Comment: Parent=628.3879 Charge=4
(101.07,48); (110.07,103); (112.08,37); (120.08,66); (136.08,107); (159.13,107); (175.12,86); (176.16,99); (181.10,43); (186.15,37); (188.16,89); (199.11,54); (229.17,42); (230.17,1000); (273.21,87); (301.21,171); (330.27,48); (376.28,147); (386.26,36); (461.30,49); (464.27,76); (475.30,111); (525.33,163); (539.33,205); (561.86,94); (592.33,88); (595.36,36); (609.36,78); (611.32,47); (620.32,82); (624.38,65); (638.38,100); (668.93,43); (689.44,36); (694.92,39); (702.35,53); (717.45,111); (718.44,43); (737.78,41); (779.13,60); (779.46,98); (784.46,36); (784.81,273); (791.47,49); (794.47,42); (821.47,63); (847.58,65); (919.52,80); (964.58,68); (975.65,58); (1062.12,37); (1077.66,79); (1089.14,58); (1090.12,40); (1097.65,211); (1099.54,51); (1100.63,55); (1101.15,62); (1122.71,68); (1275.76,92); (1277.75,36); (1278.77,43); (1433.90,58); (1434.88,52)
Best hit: [TMT6plex]-AYQK[TMT6plex]QPTIFQNK[TMT6plex]K[TMT6plex]
Reliability: 99%
Alternatives: none
Molecular formula: C105[13C]16H196N24[15N]4O28
Theoretical neutral mass: 2509.5192 Da
Matched intensity: 50%
Bonds covered: 11 of 12
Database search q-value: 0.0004
Protein's organism: Mus musculus
Residues the ladder does not order: N11-K12
Fragment annotation:
(101.07,48) imm. Q; (110.07,103) none; (112.08,37) none; (120.08,66) imm. F; (136.08,107) imm. Y; (159.13,107) none; (175.12,86) none; (176.16,99) none; (181.10,43) none; (186.15,37) none; (188.16,89) none; (199.11,54) none; (229.17,42) none; (230.17,1000) whole tag; (273.21,87) a1; (301.21,171) b1; (330.27,48) none; (376.28,147) y1; (386.26,36) none; (461.30,49) none; (464.27,76) b2; (475.30,111) b4++; (525.33,163) none; (539.33,205) b5++; (561.86,94) y5++; (592.33,88) b3; (595.36,36) none; (609.36,78) none; (611.32,47) none; (620.32,82) none; (624.38,65) none; (638.38,100) b7++; (668.93,43) y7++; (689.44,36) none; (694.92,39) b8++; (702.35,53) none; (717.45,111) y8++; (718.44,43) none; (737.78,41) none; (779.13,60) none; (779.46,98) none; (784.46,36) none; (784.81,273) none; (791.47,49) none; (794.47,42) none; (821.47,63) none; (847.58,65) y3; (919.52,80) none; (964.58,68) none; (975.65,58) y4; (1062.12,37) none; (1077.66,79) b5; (1089.14,58) none; (1090.12,40) none; (1097.65,211) none; (1099.54,51) none; (1100.63,55) none; (1101.15,62) none; (1122.71,68) y5; (1275.76,92) b7; (1277.75,36) none; (1278.77,43) none; (1433.90,58) y8; (1434.88,52) none

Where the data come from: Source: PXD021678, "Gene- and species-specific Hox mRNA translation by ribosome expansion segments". This sample is of Mus musculus origin. The sample: strain: C3H/10T1/2; material: cell lysate; extract: 4xS1m aptamer RNA pulldown, RNase A eluate. Proteins were cut into peptides with trypsin. The measurements used LTQ Orbitrap Elite as the mass spectrometer and HCD for fragmentation.